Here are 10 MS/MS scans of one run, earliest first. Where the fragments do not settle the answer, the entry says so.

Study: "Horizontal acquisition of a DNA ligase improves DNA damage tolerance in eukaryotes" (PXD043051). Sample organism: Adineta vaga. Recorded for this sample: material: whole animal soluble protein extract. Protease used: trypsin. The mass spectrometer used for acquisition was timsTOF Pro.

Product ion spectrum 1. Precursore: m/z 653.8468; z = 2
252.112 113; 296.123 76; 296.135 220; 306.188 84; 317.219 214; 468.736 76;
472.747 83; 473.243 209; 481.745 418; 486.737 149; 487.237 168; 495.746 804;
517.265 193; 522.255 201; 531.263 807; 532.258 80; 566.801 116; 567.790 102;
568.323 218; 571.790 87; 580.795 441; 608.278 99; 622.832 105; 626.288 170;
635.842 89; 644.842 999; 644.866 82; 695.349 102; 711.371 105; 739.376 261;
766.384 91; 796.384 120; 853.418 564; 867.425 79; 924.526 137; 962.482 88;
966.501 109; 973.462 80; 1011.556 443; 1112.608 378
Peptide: H(+57.02)TSGSVLGGHAVK (good)
Molecular formula: C55H91N19O18 | Monoisotopic mass: 1305.6789 Da | Bond coverage: 10 of 12 | Precursor neutral mass: 1305.679 Da | Order taken from the database: G4-V6
Peak identities: 644.842 [precursor-H2O 2+] | 531.263 [b11 2+] | 495.746 [b10 2+] | 853.418 [b9] | 1011.556 [y11] | 580.795 [b12 2+] | 1112.608 [y12] | 739.376 [b7] | 296.135 [b2] | 568.323 [y6] | 317.219 [y3] | 522.255 [b11-H2O 2+] | 626.288 [b6] | 487.237 [b10-H2O 2+ iso1] | 486.737 [b10-H2O 2+] | 924.526 [y10] | 796.384 [b8] | 252.112 [int GGH] | 608.278 [b6-H2O] | 571.790 [b12-H2O 2+]

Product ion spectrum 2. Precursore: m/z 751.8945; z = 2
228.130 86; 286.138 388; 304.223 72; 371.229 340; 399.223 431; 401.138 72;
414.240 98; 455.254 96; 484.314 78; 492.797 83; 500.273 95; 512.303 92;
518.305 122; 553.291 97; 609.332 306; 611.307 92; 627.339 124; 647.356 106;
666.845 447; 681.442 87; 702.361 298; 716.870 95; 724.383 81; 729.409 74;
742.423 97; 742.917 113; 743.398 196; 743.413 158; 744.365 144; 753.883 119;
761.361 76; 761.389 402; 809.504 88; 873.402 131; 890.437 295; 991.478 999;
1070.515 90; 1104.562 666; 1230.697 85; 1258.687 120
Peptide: VADIITENESNK(+14.02)R (fair); alternatively VADIITENESNKR(+14.02) (speculative)
Precursor neutral mass: 1501.774 Da
Peak identities (best match): 991.478 [y8] | 1104.562 [y9] | 666.845 [y11 2+] | 399.223 [b4] | 761.389 [y6] | 286.138 [b3] | 371.229 [a4] | 609.332 [y10 2+] | 702.361 [y12 2+] | 890.437 [y7] | 744.365 [y6-NH3] | 873.402 [y7-NH3] | 518.305 [y4] | 647.356 [y5] | 414.240 [y3-NH3] | 512.303 [b5] | 724.383 [b7-H2O] | 484.314 [a5]

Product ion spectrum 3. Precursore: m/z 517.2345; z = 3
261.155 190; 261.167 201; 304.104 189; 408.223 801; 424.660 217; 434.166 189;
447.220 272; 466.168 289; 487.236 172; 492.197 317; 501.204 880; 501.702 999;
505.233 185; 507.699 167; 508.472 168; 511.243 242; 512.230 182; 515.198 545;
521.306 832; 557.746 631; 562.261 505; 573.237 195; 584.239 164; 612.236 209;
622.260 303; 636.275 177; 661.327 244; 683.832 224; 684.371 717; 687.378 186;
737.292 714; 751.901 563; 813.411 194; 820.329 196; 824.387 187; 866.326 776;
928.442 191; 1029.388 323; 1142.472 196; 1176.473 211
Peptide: SN(-17.03)GDHKDEYLFNK (fair)
Precursor neutral mass: 1548.682 Da
Peak identities: 521.306 [y4] | 408.223 [y3] | 866.326 [b8] | 684.371 [y5] | 515.198 [b9 2+] | 1029.388 [b9] | 622.260 [b6] | 424.660 [b8-H2O 2+] | 1142.472 [b10] | 813.411 [y6] | 928.442 [y7] | 261.155 [y2] | 636.275 [b11-H2O 2+]

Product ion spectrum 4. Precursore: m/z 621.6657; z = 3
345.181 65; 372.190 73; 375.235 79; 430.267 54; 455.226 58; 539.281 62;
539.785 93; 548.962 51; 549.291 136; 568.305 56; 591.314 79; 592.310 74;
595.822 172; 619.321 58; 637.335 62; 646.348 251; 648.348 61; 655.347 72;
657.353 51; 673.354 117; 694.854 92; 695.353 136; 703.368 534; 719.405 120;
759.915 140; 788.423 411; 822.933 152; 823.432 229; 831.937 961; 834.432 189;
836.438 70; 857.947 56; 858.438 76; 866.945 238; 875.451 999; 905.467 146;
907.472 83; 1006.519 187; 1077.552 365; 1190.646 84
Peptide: LSSGLNTLST(-18.01)TDKSDLTK (speculative); alternatively LSSGLNTLS(-18.01)TTDKSDLTK (speculative)
Precursor neutral mass: 1861.975 Da
Peak identities (best match): 875.451 [y17 2+] | 831.937 [y16 2+] | 703.368 [y13 2+] | 788.423 [y15 2+] | 1077.552 [y10] | 646.348 [y12 2+] | 866.945 [y17-NH3 2+] | 823.432 [y16-NH3 2+] | 595.822 [y11 2+] | 822.933 [y16-H2O 2+] | 759.915 [y14 2+] | 695.353 [y13-NH3 2+ iso1] | 673.354 [b7] | 694.854 [y13-NH3 2+] | 1190.646 [y11] | 907.472 [y8] | 372.190 [int SGLN] | 655.347 [b7-H2O] | 345.181 [b4] | 637.335 [y12-H2O 2+] | 539.281 [y10 2+]

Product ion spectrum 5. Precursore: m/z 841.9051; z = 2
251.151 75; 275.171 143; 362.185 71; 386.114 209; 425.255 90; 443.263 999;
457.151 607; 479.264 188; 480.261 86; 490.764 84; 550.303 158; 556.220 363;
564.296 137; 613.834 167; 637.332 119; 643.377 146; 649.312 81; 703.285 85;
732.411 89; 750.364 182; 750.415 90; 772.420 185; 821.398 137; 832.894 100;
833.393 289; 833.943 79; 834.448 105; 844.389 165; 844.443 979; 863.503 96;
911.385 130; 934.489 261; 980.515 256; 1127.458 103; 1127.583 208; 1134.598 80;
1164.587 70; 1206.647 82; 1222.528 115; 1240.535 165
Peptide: C(+57.02)N(-17.03)QAVFHAESIPAAGK (tentative); alternatively C(+57.02)NQ(-17.03)AVFHAESIPAAGK (speculative)
Precursor neutral mass: 1681.796 Da
Peak identities (best match): 443.263 [y5] | 457.151 [b4] | 556.220 [b5] | 833.393 [precursor-NH3 2+] | 980.515 [y10] | 386.114 [b3] | 1127.583 [y11] | 772.420 [y8] | 613.834 [y12 2+] | 1240.535 [b11] | 643.377 [y7] | 275.171 [y3] | 564.296 [y11 2+] | 911.385 [b8] | 1222.528 [b11-H2O] | 1127.458 [b10] | 832.894 [precursor-H2O 2+] | 703.285 [b6] | 490.764 [y10 2+]

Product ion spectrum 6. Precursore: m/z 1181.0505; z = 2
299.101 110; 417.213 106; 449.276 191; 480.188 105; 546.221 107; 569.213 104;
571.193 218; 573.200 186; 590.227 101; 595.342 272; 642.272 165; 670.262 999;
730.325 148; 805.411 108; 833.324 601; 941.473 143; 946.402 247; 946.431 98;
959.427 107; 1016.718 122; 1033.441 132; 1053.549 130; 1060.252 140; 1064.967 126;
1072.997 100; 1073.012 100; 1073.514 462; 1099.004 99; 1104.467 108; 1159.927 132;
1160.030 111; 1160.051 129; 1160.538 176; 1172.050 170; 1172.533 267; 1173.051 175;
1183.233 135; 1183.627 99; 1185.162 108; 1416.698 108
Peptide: TDGC(+57.02)HVYLSTSSLDTEFITSK (tentative)
Precursor neutral mass: 2360.086 Da
Peak identities: 670.262 [b6] | 833.324 [b7] | 595.342 [y5] | 1172.533 [precursor-NH3 2+] | 946.402 [b8] | 571.193 [b5] | 1172.050 [precursor-H2O 2+] | 1033.441 [b9] | 1053.549 [y9] | 1073.012 [y19 2+]

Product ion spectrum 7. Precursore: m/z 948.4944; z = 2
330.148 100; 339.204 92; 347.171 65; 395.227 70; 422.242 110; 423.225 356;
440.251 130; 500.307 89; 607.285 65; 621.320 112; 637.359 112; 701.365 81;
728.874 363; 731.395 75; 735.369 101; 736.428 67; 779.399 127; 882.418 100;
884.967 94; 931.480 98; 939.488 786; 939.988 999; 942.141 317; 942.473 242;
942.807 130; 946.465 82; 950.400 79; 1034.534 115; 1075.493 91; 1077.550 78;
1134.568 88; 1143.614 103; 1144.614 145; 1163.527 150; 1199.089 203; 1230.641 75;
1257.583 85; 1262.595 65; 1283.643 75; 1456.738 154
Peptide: QPLTPQ(+0.98)SPYFVVEVYK (good)
Molecular formula: C91H134N18O26 | Monoisotopic mass: 1894.9717 Da | Bond coverage: 6 of 15 | Source protein: LIM zinc-binding domain-containing protein (EDS130_LOCUS11591, A0A814C0G5) | Location: 139-154 | Precursor neutral mass: 1894.974 Da | Order taken from the database: Q1-L3, P5-Q6, P8-F10, V12-K16
Peak identities: 939.988 [precursor-NH3 2+] | 939.488 [precursor-H2O 2+] | 728.874 [y12 2+] | 423.225 [b4-NH3] | 1456.738 [y12] | 1144.614 [y9 iso1] | 440.251 [b4] | 779.399 [y13 2+] | 637.359 [y5] | 422.242 [b4-H2O] | 1143.614 [y9] | 735.369 [b7-H2O] | 339.204 [b3] | 1230.641 [y10] | 736.428 [y6]

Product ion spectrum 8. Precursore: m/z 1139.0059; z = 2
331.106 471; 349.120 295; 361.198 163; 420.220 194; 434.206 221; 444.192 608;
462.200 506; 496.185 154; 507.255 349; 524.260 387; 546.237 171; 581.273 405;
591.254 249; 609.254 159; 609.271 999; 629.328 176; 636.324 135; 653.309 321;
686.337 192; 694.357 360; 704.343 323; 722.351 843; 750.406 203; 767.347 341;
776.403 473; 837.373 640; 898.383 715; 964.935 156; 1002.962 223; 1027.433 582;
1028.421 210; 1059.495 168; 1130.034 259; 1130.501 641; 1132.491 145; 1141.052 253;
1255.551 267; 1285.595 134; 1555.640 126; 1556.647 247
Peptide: not identified
Precursor neutral mass: 2275.997 Da

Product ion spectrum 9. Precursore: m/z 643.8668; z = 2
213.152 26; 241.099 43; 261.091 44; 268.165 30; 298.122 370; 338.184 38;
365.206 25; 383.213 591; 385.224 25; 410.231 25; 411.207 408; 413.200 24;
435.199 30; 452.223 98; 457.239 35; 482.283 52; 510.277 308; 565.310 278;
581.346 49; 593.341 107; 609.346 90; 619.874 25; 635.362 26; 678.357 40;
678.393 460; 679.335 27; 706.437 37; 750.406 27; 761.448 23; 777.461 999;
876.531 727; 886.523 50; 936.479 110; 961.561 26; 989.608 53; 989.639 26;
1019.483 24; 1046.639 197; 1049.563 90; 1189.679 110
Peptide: no peptide assigned
Precursor neutral mass: 1285.719 Da

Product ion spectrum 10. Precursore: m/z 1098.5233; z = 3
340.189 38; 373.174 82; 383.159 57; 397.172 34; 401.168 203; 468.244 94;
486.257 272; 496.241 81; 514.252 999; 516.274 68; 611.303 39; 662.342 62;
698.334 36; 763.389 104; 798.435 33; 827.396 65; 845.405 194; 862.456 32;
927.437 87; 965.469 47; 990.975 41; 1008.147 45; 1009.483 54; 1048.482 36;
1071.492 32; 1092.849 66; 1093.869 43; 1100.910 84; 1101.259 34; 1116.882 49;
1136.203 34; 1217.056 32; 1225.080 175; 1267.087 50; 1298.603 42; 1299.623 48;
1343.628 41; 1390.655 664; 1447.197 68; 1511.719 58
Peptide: N(+0.98)GVELPSFPASVDTMHDIEVEYVTFPGWR (good)
Molecular formula: C150H217N35O47S | Monoisotopic mass: 3292.5387 Da | Bond coverage: 9 of 28 | Precursor neutral mass: 3292.548 Da | Order taken from the database: N1-V3, P9-Y22, F25-R29
Peak identities: 514.252 [b5] | 1390.655 [y24 2+] | 486.257 [a5] | 401.168 [b4] | 845.405 [b8] | 1225.080 [y21 2+] | 763.389 [y6] | 373.174 [a4] | 496.241 [b5-H2O] | 1447.197 [y25 2+] | 1092.849 [precursor-NH3 3+] | 827.396 [b8-H2O] | 662.342 [y5] | 1511.719 [y26 2+] | 383.159 [b4-H2O] | 1008.147 [y26 3+] | 1298.603 [y22 2+] | 611.303 [b6] | 340.189 [int ELP] | 698.334 [b7] | 862.456 [y7]